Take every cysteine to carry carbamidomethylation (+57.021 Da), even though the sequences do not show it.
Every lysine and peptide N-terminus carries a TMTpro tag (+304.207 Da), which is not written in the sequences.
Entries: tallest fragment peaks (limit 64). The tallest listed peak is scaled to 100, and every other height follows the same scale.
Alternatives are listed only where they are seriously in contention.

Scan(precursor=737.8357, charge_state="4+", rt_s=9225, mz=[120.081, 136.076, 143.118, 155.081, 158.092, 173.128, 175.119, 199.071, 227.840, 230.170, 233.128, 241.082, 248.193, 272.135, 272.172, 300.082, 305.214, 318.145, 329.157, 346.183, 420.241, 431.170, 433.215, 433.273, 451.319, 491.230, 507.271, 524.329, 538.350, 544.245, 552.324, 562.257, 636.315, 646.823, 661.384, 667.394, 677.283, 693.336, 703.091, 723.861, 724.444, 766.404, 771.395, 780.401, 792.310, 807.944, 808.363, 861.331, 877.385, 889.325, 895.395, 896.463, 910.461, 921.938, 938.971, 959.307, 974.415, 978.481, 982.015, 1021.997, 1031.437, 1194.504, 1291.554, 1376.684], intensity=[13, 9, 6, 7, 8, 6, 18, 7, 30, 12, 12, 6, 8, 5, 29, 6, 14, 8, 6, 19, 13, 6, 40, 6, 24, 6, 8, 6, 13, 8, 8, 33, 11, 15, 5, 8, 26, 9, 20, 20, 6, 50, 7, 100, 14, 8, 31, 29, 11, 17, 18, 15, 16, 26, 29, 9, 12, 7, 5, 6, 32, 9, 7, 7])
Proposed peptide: DSEGDSLGARPGLPYGLS[Phospho]DDESGGGR
Conf.: confident, 99%
Molecular formula: C112[13C]7H188N33[15N]2O50P; Theoretical neutral mass: 2947.3157 Da; Explained intensity: 66%; Species: Homo sapiens; Precursor neutral mass: 2947.314 Da; Residues the ladder does not order: L7-R10, P11-G12, P14-Y15
Matched peaks:
mz,ion
136.076,Y immonium
155.081,internal-PG
158.092,y1-NH3
175.119,y1
272.135,y3-NH3
305.214,intact tag
318.145,internal-PYG
329.157,y4-NH3
346.183,y4
420.241,b1
431.170,y9-H3PO4²⁺
433.215,y5
507.271,b2
544.245,y6-H2O
562.257,y6
636.315,b3
646.823,b10²⁺
677.283,y7
693.336,b4
723.861,b12²⁺
771.395,b13-H2O²⁺
780.401,b13²⁺
792.310,y8
808.363,b5
861.331,y9-H3PO4
877.385,b6-H2O
895.395,b6
910.461,b15²⁺
921.938,y19-H3PO4²⁺
938.971,b16²⁺
959.307,y9
974.415,y10-H3PO4
978.481,y20-H3PO4²⁺
1021.997,y21-H3PO4²⁺
1031.437,y11-H3PO4
1194.504,y12-H3PO4
1291.554,y13-H3PO4

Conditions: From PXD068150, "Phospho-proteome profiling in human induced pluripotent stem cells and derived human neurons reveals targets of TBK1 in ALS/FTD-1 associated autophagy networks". The biological material was derived from Homo sapiens. Experimental condition: method: TMTpro 18-plex, Orbitrap HCD MS2. The proteins had been digested by trypsin. Spectra were acquired by HCD fragmentation.